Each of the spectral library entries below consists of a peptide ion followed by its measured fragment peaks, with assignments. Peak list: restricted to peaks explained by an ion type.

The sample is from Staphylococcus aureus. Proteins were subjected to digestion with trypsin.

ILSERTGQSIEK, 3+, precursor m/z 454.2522
101.108|32 "imm K"
102.055|59 "imm E"
129.102|531 "y1-H2O"
130.086|251 "y1-NH3"
147.113|412 "y1"
199.181|441 "a2"
227.175|96 "b2"
258.145|169 "y2-H2O"
276.156|147 "y2"
459.755|57 "y8²⁺"
524.274|41 "y9²⁺"
558.788|54 "y10-H2O²⁺"
567.792|1000 "y10²⁺"
615.329|110 "y11-H2O²⁺"
624.333|689 "y11²⁺"
944.518|51 "a9"
972.503|59 "b9"
Posterior probability: 0.99

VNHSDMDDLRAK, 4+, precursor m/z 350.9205
104.053|371 "imm M"
110.072|343 "imm H"
129.102|818 "y1-H2O"
130.086|354 "y1-NH3"
147.113|404 "y1"
201.124|79 "y2-NH3"
244.171|1000 "y4²⁺"
301.683|192 "y5²⁺"
357.224|104 "y3-NH3"
359.196|95 "y6²⁺"
374.249|181 "y3"
396.520|109 "y10³⁺"
424.719|109 "y7²⁺"
434.535|103 "y11³⁺"
454.168|296 "int(NHSD)"
482.231|77 "y8²⁺"
487.336|310 "y4"
525.749|143 "y9²⁺"
602.364|248 "y5"
717.385|216 "y6"
Posterior probability: 0.99

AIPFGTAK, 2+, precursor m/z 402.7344
70.066|471 "imm P"
84.081|76 "imm K-NH3"
86.097|581 "imm L/I"
120.081|18 "imm F"
129.102|113 "y1-H2O"
130.086|49 "y1-NH3"
147.113|90 "y1"
157.134|1000 "a2"
185.129|199 "b2"
200.140|13 "y2-H2O"
217.134|174 "int(PF-CO)"
218.151|56 "y2"
245.128|88 "int(PF)"
301.668|14 "y6-H2O²⁺"
302.149|59 "int(PFG)"
306.145|11 "int(FGT)"
310.674|912 "y6²⁺"
319.198|27 "y3"
358.211|43 "y4-H2O"
376.219|214 "y4"
474.236|37 "int(PFGTA)"
505.278|22 "y5-H2O"
523.288|227 "y5"
602.328|33 "y6-H2O"
620.340|361 "y6"
Posterior probability: 0.99

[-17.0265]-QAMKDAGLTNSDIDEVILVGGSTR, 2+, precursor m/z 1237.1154
175.120|55 "y1"
260.144|84 "int(MK)"
276.166|53 "y2"
363.198|39 "y3"
420.221|86 "y4"
442.211|45 "b4"
477.243|1000 "y5"
539.228|98 "b5-H2O"
557.240|331 "b5"
576.310|386 "y6"
628.275|215 "b6"
685.304|59 "b7"
689.396|560 "y7"
770.388|123 "a8"
780.370|47 "b8-H2O"
798.384|131 "b8"
802.480|242 "y8"
871.433|38 "a9"
881.417|78 "b9-H2O"
899.430|59 "b9"
901.544|128 "y9"
1013.476|94 "b10"
1030.596|279 "y10"
1080.571|80 "y21²⁺"
1145.621|250 "y11"
1215.538|163 "b12"
1228.115|222 "p-H2O²⁺"
1258.707|248 "y12"
1311.605|39 "b13-NH3"
1328.628|59 "b13"
1373.728|158 "y13"
1443.647|131 "b14"
1460.761|256 "y14"
1557.773|49 "y15-NH3"
1572.668|44 "b15"
1574.815|304 "y15"
1671.760|47 "b16"
1672.758|64 "b16 13C"
1675.860|459 "y16"
1784.855|114 "b17"
1788.927|90 "y17"
1789.926|114 "y17 13C"
1845.949|302 "y18"
1897.911|55 "b18"
1917.018|196 "y19"
1997.016|61 "b19"
1998.012|97 "b19 13C"
2014.976|38 "y20-NH3"
2032.051|166 "y20"
Posterior probability: 0.99

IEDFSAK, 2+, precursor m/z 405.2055
60.045|11 "imm S"
84.045|12 "imm E-H2O"
84.081|79 "imm K-NH3"
86.097|1000 "imm L/I"
88.040|15 "imm D"
101.108|10 "imm K"
102.055|36 "imm E"
120.081|37 "imm F"
129.102|131 "y1-H2O"
130.086|41 "y1-NH3"
141.066|26 "int(SA-H2O)"
147.113|90 "y1"
159.077|27 "int(SA)"
200.141|11 "y2-H2O"
215.139|156 "a2"
218.150|56 "y2"
235.108|12 "int(FS)"
243.134|61 "b2"
245.078|18 "int(ED)"
263.104|16 "int(DF)"
287.169|11 "y3-H2O"
305.182|84 "y3"
434.241|10 "y4-H2O"
452.251|83 "y4"
567.279|137 "y5"
678.309|25 "y6-H2O"
696.321|91 "y6"
Posterior probability: 0.99